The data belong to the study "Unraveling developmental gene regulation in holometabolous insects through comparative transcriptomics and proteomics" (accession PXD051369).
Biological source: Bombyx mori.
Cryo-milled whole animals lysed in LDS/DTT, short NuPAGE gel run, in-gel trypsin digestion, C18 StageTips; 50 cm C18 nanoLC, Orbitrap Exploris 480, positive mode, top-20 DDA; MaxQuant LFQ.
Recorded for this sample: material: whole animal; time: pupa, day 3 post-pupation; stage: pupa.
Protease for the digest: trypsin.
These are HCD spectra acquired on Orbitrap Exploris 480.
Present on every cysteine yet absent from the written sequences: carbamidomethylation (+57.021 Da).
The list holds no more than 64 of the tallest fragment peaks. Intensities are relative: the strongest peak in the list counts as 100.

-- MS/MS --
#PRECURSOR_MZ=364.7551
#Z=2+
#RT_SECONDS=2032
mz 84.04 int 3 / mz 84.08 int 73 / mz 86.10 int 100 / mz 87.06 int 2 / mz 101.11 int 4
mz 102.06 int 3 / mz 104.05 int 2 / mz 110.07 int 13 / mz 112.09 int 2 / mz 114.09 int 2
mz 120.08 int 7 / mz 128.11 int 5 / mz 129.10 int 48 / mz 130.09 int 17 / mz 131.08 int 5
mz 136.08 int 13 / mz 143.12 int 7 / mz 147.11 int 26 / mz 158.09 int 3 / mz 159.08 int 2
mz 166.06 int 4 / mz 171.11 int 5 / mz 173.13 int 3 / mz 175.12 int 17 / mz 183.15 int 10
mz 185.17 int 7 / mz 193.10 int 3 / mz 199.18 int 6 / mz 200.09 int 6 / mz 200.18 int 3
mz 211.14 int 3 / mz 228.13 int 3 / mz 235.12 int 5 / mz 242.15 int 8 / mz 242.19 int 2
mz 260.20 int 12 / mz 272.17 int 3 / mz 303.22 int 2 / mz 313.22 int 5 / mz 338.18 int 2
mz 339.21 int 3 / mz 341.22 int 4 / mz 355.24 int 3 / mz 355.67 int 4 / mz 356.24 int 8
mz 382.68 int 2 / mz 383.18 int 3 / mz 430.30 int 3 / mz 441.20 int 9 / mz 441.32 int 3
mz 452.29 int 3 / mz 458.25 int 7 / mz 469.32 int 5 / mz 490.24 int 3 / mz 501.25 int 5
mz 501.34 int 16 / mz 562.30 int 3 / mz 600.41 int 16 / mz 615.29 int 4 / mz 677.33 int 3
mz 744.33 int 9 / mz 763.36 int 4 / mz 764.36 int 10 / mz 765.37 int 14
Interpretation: KVAGILK, probability 0.99
Formula: C34H65N9O8; Calculated monoisotopic mass: 727.4956 Da; Mass error: +0.1 ppm; Cleavages seen: 5 of 6; From protein: glutamate dehydrogenase [NAD(P)(+)] (692939, Q2F5R4); Residues: 97-103; Measured neutral mass: 727.496 Da; Order not fixed by the main ion series: G4-I5
Explained peaks: 147.11 -> y1 | 260.20 -> y2 | 430.30 -> y4 | 501.34 -> y5 | 600.41 -> y6 | 469.32 -> b5 | 129.10 -> y1-H2O | 130.09 -> y1-NH3 | 242.19 -> y2-H2O | 211.14 -> b2-NH3 | 339.21 -> b4-NH3 | 452.29 -> b5-NH3 | 101.11 -> a1 | 356.24 -> parent-NH3 2+ | 228.13 -> internal VAG | 242.15 -> internal AGI | 341.22 -> internal VAGI | 84.08 -> K-NH3 immonium | 86.10 -> L/I immonium